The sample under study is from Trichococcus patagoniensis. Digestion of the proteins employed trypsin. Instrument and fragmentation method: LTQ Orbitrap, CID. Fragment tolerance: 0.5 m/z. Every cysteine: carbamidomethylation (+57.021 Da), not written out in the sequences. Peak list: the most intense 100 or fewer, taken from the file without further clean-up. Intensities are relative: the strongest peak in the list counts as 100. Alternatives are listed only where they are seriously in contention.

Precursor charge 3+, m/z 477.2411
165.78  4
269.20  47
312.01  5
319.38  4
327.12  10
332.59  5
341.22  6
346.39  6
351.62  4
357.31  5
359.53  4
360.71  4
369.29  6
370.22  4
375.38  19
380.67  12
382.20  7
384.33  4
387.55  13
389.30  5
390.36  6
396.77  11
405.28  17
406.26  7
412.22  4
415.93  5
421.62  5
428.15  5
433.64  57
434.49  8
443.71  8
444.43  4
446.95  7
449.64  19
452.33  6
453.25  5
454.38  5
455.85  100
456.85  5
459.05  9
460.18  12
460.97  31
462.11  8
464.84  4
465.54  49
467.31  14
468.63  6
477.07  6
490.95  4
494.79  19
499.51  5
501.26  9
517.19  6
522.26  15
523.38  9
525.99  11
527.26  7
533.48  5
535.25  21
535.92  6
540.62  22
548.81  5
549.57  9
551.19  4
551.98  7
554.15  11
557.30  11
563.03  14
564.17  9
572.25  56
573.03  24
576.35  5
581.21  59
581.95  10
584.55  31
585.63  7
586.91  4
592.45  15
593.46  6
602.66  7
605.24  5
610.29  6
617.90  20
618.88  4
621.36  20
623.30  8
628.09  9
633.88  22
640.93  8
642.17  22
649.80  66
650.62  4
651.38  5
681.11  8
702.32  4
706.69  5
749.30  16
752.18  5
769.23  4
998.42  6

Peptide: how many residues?
11 residues.

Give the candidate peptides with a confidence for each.
MHQFHKVEM(ox)VK [99%]

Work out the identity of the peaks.
649.80 = y10²⁺, 581.21 = y9²⁺, 433.64 = y10³⁺, 269.20 = b2, 621.36 = y5, 375.38 = y6²⁺, 405.28 = b6²⁺, 749.30 = y6, 522.26 = y4, 681.11 = b5

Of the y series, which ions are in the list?
y4, y5, y6, y9 and y10.

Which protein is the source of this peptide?
Serine--tRNA ligase (serS, A0A2T5IIC9), residues 279 to 289.

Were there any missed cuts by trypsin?
Yes: after K6 (1 in all).